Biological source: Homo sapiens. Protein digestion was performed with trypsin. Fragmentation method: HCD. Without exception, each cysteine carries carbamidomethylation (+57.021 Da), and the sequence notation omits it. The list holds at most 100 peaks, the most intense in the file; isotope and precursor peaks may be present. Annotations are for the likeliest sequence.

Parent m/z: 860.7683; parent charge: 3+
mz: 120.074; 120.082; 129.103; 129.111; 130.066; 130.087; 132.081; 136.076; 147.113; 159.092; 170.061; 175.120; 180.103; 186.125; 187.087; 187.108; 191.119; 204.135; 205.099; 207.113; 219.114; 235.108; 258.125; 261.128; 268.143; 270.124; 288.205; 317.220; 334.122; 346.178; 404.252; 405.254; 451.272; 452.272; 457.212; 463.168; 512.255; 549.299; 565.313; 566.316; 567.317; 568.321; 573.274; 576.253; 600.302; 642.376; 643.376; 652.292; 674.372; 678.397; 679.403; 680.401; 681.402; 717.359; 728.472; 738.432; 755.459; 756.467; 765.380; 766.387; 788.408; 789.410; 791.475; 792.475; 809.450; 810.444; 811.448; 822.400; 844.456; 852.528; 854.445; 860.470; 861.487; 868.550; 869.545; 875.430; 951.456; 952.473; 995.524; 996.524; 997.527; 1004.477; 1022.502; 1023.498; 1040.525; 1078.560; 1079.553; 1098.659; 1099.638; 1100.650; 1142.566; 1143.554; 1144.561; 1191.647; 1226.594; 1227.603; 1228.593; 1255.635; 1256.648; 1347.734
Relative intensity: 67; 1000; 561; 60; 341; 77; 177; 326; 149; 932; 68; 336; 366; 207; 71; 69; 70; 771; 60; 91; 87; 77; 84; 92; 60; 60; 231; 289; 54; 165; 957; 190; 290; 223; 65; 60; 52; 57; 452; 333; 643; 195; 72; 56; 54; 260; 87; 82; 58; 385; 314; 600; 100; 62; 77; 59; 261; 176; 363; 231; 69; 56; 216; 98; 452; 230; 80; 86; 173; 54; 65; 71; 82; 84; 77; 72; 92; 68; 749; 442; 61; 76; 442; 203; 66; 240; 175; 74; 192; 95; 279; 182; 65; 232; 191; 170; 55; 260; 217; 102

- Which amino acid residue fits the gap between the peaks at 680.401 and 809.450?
  Peak-to-peak difference 129.049; matches glutamate (E), residue mass 129.043.

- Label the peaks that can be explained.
  120.082 immonium F, 129.103 y1-H2O, 130.087 y1-NH3, 136.076 immonium Y, 147.113 y1, 159.092 immonium W, 186.125 y2-H2O, 187.108 y2-NH3, 191.119 internal AF-CO, 204.135 y2, 205.099 internal FG, 207.113 a2, 219.114 internal AF, 235.108 b2, 258.125 internal WA, 261.128 internal LM(ox), 317.220 y3, 334.122 internal M(ox)W, 404.252 y4, 405.254 y4 M+1, 463.168 internal M(ox)WE, 549.299 y5-H2O, 567.317 y5, 568.321 y5 M+1, 576.253 internal LM(ox)WE, 652.292 b6, 680.401 y6, 681.402 y6 M+1, 765.380 b7, 766.387 b7 M+1, 809.450 y7, 951.456 b8, 995.524 y8, 996.524 y8 M+1, 997.527 y8 M+2, 1004.477 b9-H2O, 1022.502 b9, 1023.498 b9 M+1, 1078.560 y9-CH4SO, 1142.566 y9, 1191.647 y10-CH4SO, 1226.594 b11, 1227.603 b11 M+1, 1255.635 y10, 1256.648 y10 M+1, 1347.734 y12-CH4SO

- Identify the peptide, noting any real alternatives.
  FSSKSDIWAFGVLM(ox)WEIYSLGK (confidence 99%)

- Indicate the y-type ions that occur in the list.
  y1, y2, y3, y4, y5, y6, y7, y8, y9 and y10.

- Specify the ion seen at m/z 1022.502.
  What appears at m/z 1022.502 is b9, namely the first 9 residues (FSSKSDIWA), charge 1+.